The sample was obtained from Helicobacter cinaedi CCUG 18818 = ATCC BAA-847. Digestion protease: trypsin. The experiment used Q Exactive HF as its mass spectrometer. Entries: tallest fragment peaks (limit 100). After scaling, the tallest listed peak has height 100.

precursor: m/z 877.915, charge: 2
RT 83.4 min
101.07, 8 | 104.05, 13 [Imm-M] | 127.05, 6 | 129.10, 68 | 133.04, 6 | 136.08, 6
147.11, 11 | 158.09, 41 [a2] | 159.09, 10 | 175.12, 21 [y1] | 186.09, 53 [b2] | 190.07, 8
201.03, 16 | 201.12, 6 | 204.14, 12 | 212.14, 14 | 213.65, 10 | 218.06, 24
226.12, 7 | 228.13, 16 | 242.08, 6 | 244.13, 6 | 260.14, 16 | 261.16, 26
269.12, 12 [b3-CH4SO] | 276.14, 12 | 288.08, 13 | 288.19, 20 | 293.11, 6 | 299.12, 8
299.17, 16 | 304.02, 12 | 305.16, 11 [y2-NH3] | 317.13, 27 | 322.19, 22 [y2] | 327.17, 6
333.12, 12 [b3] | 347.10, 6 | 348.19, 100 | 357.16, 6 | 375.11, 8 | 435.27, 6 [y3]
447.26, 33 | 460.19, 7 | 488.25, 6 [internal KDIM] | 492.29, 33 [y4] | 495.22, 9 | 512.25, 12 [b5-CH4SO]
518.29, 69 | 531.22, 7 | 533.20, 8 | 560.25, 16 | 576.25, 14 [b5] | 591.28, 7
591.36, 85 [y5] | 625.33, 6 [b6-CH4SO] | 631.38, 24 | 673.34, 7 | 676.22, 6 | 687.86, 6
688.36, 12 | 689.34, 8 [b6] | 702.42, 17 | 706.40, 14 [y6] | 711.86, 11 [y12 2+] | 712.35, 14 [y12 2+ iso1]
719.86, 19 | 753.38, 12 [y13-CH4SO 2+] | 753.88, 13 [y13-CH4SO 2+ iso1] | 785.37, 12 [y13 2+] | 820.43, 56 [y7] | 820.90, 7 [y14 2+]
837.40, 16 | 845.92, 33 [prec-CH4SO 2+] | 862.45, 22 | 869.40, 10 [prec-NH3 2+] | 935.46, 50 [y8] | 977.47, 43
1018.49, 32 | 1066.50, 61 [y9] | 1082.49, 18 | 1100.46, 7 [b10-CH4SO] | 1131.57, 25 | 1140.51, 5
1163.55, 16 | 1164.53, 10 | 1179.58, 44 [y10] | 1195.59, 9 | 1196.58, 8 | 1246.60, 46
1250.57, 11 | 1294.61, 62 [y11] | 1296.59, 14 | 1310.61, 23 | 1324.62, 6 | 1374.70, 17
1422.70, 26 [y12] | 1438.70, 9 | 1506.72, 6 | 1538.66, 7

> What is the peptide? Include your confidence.
NAM(+15.99)KDIMDNDVGIFR, 0.85; else NAMKDIM(+15.99)DNDVGIFR, 0.10

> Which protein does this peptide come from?
Fumarate reductase flavoprotein subunit (frdA, A0AAI8MPC7), residues 470 to 484.

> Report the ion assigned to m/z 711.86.
The ion observed at m/z 711.86 is y12 2+. It represents the last 12 residues (KDIMDNDVGIFR), charge 2+.

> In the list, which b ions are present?
b2, b3, b5 and b6.